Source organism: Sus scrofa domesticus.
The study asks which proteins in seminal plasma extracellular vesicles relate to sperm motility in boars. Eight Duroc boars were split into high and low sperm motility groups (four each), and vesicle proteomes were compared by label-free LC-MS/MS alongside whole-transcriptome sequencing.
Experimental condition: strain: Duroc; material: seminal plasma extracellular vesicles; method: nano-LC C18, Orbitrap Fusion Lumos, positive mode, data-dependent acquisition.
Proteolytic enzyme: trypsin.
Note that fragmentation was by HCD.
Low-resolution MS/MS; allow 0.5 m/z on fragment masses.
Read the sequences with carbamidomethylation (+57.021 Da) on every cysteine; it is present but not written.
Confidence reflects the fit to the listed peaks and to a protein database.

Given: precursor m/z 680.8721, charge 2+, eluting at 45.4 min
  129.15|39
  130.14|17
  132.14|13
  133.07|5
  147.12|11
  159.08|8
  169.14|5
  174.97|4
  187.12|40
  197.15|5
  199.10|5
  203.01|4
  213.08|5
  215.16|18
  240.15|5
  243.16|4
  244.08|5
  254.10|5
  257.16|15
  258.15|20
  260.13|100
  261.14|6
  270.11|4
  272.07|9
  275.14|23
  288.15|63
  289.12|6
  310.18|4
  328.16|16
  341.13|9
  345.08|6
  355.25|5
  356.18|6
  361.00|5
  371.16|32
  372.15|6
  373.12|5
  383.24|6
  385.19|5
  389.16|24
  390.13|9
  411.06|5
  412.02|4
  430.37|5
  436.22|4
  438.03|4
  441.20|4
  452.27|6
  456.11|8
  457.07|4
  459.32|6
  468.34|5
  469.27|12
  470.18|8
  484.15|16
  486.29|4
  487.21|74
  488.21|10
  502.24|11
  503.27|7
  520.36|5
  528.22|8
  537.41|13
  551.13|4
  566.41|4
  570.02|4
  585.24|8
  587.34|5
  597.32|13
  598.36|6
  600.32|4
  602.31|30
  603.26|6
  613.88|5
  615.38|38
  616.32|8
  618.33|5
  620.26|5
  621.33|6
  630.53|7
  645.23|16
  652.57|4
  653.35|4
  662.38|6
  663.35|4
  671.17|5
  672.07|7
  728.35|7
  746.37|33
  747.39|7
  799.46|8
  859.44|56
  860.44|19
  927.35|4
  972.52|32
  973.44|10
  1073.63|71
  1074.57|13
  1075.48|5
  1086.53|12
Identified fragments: 147.12 = y1+, 275.14 = y2+, 390.13 = y3+, 487.21 = y4+, 615.38 = y5+, 746.37 = y6+, 859.44 = y7+, 972.52 = y8+, 1073.63 = y9+, 537.41 = y9++, 288.15 = b2+, 389.16 = b3+, 502.24 = b4+, 1086.53 = b9+, 129.15 = y1-H2O+, 257.16 = y2-H2O+, 258.15 = y2-NH3+, 469.27 = y4-H2O+, 270.11 = b2-H2O+, 371.16 = b3-H2O+, 484.15 = b4-H2O+, 260.13 = a2+, 587.34 = a5+, 597.32 = b5-H2O+ or y5-H2O+, 159.08 = Imm-W, 488.21 = y4+ iso1, 616.32 = y5+ iso1, 747.39 = y6+ iso1, 860.44 = y7+ iso1, 973.44 = y8+ iso1, 1074.57 = y9+ iso1
Proposed sequence: TWTILMKPDQK
Est. probability: 0.99
Modifications: none
Molecular formula: C62H101N15O17S
Matched intensity: 62%
Cleavages seen: 9 of 10
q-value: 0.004
Neutral mass: 1359.730 Da
Stretches of unproven order: T1-W2